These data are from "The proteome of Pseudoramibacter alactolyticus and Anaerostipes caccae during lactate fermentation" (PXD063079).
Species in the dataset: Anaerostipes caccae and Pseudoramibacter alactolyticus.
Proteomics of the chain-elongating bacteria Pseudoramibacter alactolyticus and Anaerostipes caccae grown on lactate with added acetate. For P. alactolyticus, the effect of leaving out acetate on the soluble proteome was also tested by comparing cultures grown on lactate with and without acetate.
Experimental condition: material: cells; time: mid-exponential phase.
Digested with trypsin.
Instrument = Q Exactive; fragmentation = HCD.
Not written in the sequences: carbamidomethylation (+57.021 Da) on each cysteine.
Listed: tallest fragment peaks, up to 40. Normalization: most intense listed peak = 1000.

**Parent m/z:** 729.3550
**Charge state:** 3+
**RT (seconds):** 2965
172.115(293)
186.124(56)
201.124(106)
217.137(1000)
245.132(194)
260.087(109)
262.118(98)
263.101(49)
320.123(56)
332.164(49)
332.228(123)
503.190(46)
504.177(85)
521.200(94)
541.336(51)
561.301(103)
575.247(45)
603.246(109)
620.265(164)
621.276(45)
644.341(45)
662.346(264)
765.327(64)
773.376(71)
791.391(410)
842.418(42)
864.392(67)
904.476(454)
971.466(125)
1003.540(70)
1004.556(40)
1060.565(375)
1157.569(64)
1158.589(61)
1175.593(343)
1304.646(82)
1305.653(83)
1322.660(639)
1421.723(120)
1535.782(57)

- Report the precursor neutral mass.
  Neutral mass: 2185.043 Da; formula: (m/z − 1.00728) × 3.

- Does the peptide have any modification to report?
  No, none to report.

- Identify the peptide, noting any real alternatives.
  MLSGDFNVFDGVIETNDGKK [firm, 99%]

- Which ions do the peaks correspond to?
  * 217.137 = a2+
* 1322.660 = y12+
* 904.476 = y8+
* 791.391 = y7+
* 1060.565 = y10+
* 1175.593 = y11+
* 662.346 = y6+
* 245.132 = b2+
* 971.466 = y18++
* 332.228 = y3+
* 1421.723 = y13+
* 260.087 = SGD internal
* 201.124 = LS internal
* 561.301 = y5+
* 262.118 = FN internal
* 1305.653 = y12-H2O+ 13C
* 1304.646 = y12-H2O+
* 773.376 = y7-H2O+
* 1003.540 = y9+
* 864.392 = b8+
* 765.327 = b7+
* 1157.569 = y11-H2O+
* 1535.782 = y14+
* 186.124 = GK internal
* 320.123 = GDF internal
* 263.101 = DF internal
* 332.164 = b3+
* 644.341 = y6-H2O+

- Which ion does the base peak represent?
  Peak at m/z 217.137, assigned a2+: the first 2 residues (ML), charge 1+, minus CO.

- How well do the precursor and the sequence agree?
  m/z (calc) = 729.3527; error = +3.2 ppm.

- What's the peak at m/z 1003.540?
  Ion y9+ is the peak at m/z 1003.540: the last 9 residues (VIETNDGKK), charge 1+.

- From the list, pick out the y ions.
  y3, y5, y6, y7, y8, y9, y10, y11, y12, y13, y14 and y18.